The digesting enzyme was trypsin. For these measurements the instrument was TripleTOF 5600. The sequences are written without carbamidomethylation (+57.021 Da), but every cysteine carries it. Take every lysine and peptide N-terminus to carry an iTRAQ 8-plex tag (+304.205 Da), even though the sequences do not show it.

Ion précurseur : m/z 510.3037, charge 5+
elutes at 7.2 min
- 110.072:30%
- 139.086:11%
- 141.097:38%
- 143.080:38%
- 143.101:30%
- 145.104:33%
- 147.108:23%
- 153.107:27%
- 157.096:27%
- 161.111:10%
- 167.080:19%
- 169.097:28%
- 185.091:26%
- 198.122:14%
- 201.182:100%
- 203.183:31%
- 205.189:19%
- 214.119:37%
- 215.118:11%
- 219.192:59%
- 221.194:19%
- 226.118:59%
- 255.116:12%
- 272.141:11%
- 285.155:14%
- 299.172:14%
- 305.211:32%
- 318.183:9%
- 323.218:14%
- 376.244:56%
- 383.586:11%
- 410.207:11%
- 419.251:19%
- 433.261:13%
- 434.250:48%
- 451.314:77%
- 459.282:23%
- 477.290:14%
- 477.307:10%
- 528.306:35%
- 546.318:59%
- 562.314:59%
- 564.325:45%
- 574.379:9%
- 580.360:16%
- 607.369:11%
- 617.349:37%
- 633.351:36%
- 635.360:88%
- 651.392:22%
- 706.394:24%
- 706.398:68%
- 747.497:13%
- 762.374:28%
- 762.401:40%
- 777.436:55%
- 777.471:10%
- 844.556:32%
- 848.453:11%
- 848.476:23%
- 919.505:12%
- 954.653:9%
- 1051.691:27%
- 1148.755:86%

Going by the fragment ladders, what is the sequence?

Neutral mass 2546.482 Da (precursor m/z 510.3037, 5+).

Beginning at water plus a proton (19.018), read the y ions from the C-terminus:
y1 451.314: +432.296 = K(+304.21)
y3 954.653: +503.339 = a gap that could be A + K(+304.21)
y4 1051.691: +97.038 = P
y5 1148.755: +97.064 = P
Between the last y ion and the whole peptide (MH+): 1398.73 = a gap, not read here

Reading the b ions from the N-terminus, with a proton (1.007) as the start:
b1 376.244: +375.237 = A with the terminal +304.21
b2 477.290: +101.046 = T
b3 564.325: +87.035 = S
b4 635.360: +71.035 = A
b5 706.398: +71.038 = A
b6 777.436: +71.038 = A
b7 848.476: +71.040 = A
b8 919.505: +71.029 = A

Given the precursor mass, the b ion at 919.505 and the y ion at 1148.755 break bonds that are 480.24 apart: a gap, not read here

From these steps alone: ATSAAAAA[gap 480.24]PP[gap 503.339]K.

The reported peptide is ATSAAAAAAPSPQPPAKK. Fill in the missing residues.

APSPQ weighs 480.233, for the gap of 480.24.
AK[iTRAQ8plex] weighs 503.337, for the gap of 503.339.
Total: 2546.495 Da calculated, 2546.482 Da from the precursor.

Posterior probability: 99%
Peak labels:
internal-AAA: 214.119
internal-AAAA: 285.155
tag ion: 305.211
b1: 376.244
y5^3+: 383.586
y1: 451.314
b2-H2O: 459.282
b2: 477.290
b3-H2O: 546.318
b3: 564.325
a4: 607.369
b4-H2O: 617.349
b4: 635.360
b5: 706.398
b6: 777.436
b7: 848.476
b8: 919.505
y3: 954.653
y4: 1051.691
y5: 1148.755